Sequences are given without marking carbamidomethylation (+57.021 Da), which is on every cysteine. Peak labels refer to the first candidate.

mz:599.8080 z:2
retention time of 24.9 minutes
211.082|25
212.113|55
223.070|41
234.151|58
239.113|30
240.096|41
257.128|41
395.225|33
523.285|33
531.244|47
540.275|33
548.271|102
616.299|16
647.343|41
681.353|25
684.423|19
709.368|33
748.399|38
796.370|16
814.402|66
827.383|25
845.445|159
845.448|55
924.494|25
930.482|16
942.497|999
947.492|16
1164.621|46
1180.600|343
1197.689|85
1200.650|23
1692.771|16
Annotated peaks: 548.271 is y(5), 647.343 is y(6), 748.399 is y(7), 845.445 is y(8), 942.497 is y(9), 257.128 is b(2), 531.244 is y(5)-NH3, 924.494 is y(9)-H2O
Peptide matches: {"QQPPTVQGESK": "90%"}
Modified residues: none | Molecular formula: C50H83N15O19 | Monoisotopic mass: 1197.5990 Da | Order taken from the database: Q7-K11

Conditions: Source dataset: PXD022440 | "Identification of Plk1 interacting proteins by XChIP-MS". The sample derives from Xenopus laevis. The sample: material: chromatin immunoprecipitate from sperm nuclei replicated in egg extract; extract: formaldehyde cross-linked chromatin immunoprecipitation, in-gel tryptic digest. Proteins were digested with trypsin. Instrument: TripleTOF 4600.